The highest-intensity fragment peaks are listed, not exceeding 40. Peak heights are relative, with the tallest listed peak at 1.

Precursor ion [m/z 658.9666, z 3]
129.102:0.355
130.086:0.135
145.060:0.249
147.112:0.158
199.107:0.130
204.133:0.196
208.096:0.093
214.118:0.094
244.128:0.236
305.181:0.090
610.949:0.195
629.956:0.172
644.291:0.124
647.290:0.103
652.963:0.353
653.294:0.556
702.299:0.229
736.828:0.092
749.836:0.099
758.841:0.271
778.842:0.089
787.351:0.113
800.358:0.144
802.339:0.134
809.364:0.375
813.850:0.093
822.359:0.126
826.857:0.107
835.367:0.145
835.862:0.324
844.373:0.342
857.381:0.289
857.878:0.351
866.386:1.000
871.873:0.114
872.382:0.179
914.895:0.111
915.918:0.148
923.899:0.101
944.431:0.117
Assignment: SGVNTLTTAVGEETGTNTGK, carrying a calcium ion in place of two protons (+37.947 Da) at an undetermined site [uncertain]
Neutral mass: 1973.878 Da
Annotated peaks:
y1-H2O 129.10
y1-NH3 130.09
b2 145.06
y1 147.11
y2 204.13
int(VN) 214.12
b3 244.13
y3 305.18
y18+++ 610.95
y19+++ 629.96
precursor-H2O+++ 652.96
precursor-NH3+++ 653.29
y14++ 702.30
y15-H2O++ 749.84
y15++ 758.84
y16-H2O++ 800.36
y16++ 809.36
y17-H2O++ 857.38
y17-NH3++ 857.88
y17++ 866.39
y18++ 915.92
y19++ 944.43

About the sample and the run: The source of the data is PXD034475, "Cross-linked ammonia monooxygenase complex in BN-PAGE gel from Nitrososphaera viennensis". Sampled organism(s): Nitrososphaera viennensis EN76. The sample was digested using trypsin. Acquired on Q Exactive HF with HCD.